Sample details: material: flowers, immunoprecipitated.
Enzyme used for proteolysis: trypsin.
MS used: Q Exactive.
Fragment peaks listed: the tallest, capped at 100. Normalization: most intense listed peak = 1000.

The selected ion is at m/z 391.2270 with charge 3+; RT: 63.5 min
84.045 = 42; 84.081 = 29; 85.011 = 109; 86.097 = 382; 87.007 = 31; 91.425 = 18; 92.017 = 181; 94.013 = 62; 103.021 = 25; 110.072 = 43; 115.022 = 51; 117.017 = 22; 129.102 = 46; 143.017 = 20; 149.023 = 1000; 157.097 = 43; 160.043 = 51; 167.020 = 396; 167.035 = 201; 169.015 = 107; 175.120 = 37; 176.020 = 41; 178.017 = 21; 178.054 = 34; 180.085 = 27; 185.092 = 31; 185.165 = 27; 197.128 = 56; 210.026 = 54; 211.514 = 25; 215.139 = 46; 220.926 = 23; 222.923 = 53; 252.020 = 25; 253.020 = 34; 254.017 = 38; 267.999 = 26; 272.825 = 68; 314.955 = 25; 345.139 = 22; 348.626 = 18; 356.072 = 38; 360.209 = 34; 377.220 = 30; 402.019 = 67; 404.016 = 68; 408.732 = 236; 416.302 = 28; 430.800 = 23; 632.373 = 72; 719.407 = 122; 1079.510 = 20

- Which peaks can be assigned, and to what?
  175.120: y1; 416.302: y3; 632.373: y5; 719.407: y6; 360.209: y6^2; 408.732: y7^2; 272.825: y7^3; 215.139: a2; 84.045: imm E-H2O; 84.081: imm K-NH3; 86.097: imm L/I

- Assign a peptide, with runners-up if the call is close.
  ELLPSTDKIR
Conf.: secure